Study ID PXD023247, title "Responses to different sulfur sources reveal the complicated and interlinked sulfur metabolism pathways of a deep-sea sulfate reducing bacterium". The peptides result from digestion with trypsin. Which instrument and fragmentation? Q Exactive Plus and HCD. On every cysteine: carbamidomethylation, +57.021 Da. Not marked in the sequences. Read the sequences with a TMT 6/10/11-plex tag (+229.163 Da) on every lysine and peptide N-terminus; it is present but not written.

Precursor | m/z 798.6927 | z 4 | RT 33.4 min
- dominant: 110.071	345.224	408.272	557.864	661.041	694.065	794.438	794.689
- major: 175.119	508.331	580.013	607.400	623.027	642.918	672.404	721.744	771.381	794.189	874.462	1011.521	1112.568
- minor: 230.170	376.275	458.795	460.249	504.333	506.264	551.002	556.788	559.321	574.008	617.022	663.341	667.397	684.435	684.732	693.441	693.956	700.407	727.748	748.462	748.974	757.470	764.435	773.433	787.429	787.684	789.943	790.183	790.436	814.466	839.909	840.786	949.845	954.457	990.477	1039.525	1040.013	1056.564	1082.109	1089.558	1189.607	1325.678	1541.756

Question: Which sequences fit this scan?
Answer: KIDTVVVATQHSENVTHSDLVDAVR (confidence 99%)

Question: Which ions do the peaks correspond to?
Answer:
* 110.071 = immonium H
* 175.119 = y1
* 230.170 = whole tag
* 345.224 = y3
* 408.272 = b3^2
* 458.795 = b4^2
* 460.249 = y4
* 506.264 = y9^2
* 508.331 = b5^2
* 551.002 = b11^3
* 556.788 = y10^2
* 557.864 = b6^2
* 559.321 = y5
* 580.013 = b12^3
* 607.400 = b7^2
* 623.027 = b13^3
* 642.918 = b8^2
* 661.041 = b14^3
* 663.341 = y12^2
* 672.404 = y6
* 684.435 = b9-H2O^2
* 693.441 = b9^2
* 694.065 = b15^3
* 727.748 = b16^3
* 748.462 = b10-H2O^2
* 757.470 = b10^2
* 771.381 = y14^2
* 773.433 = b17^3
* 787.429 = y7
* 794.189 = parent-H2O^4
* 794.438 = parent-NH3^4
* 794.689 = parent-NH3^4 isotope
* 839.909 = y15^2
* 840.786 = b19^3
* 874.462 = y8
* 949.845 = b22^3
* 954.457 = y17^2
* 1011.521 = y9
* 1039.525 = y19^2
* 1082.109 = b16-H2O^2
* 1112.568 = y10
* 1325.678 = y12
* 1541.756 = y14

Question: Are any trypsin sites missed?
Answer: 1; cleavage was missed after K1.

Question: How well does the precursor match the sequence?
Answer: The m/z calculates to 798.6911, so the error is +2.0 ppm.